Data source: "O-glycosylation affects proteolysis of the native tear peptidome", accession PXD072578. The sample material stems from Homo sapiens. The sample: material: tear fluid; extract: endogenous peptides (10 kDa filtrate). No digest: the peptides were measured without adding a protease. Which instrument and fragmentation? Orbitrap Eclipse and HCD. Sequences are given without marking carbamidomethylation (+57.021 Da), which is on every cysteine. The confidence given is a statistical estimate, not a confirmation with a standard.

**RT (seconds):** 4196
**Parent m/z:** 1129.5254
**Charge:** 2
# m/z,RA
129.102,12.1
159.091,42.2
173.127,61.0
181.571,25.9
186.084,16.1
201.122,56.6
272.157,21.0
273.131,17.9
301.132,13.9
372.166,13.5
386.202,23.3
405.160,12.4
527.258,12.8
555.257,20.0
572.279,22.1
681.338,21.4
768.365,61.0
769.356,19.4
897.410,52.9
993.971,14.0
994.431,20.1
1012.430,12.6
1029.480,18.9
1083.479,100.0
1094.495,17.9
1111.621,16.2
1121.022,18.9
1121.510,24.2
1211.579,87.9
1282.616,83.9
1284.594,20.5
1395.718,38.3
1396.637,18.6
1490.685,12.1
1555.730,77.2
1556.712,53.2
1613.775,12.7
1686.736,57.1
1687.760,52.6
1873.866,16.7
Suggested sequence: SLANWMCLAKWESGYNTRA [very strong]
Modifications: only the fixed ones; Calculated monoisotopic mass: 2257.0408 Da; Explained intensity: 67%; Backbone bonds with an ion: 12 of 18; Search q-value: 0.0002; Precursor neutral mass: 2257.036 Da; Stretches of unproven order: S1-L2, G14-A19
Identified fragments: Imm-W 159.091; a2 173.127; b2 201.122; b3 272.157; int(ANW) 372.166; b4 386.202; int(MCL) 405.160; b5-NH3 555.257; b5 572.279; y6 681.338; y7 768.365; y13-H2O(2+) 769.356; y8 897.410; y17(2+) 1029.480; y9 1083.479; precursor-NH3(2+) 1121.022; y10 1211.579; y11 1282.616; y12 1395.718; b12 1490.685; y13 1555.730